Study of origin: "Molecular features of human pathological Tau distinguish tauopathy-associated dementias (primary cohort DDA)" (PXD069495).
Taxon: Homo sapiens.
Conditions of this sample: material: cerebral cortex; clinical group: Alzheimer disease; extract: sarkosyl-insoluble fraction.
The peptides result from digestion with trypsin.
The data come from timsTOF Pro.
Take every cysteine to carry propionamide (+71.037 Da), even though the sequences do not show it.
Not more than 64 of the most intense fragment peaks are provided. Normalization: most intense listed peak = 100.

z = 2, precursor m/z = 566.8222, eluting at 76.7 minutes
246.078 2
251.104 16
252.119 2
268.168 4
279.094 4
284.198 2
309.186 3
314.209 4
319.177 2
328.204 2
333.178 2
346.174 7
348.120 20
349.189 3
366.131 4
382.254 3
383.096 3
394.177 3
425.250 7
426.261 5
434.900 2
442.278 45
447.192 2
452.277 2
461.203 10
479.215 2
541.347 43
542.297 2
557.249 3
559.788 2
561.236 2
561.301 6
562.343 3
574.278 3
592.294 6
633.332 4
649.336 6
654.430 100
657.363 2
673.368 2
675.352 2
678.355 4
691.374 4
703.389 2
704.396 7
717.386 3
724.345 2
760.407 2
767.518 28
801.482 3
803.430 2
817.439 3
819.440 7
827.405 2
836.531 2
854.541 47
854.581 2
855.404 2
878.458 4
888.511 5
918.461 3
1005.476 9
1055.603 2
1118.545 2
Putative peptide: DYSLLVPGLR (confidence 99%)
Modified residues: none
Calculated monoisotopic mass: 1131.6288 Da
Share of listed intensity explained: 71%
Cleavages seen: 5 of 9
Protein match: Low-density lipoprotein receptor-related protein 1B (LRP1B, Q9NZR2)
Organism: Homo sapiens
Measured neutral mass: 1131.630 Da
Matched peaks: y4 = 442.278; y5 = 541.347; y6 = 654.430; y7 = 767.518; y8 = 854.541; b2 = 279.094; b3 = 366.131; b4 = 479.215; b5 = 592.294; b6 = 691.374; y3-NH3 = 328.204; y4-NH3 = 425.250; y8-H2O = 836.531; b3-H2O = 348.120; b4-H2O = 461.203; b5-H2O = 574.278; b6-H2O = 673.368; a2 = 251.104; internal-PGL = 268.168; internal-SLL = 314.209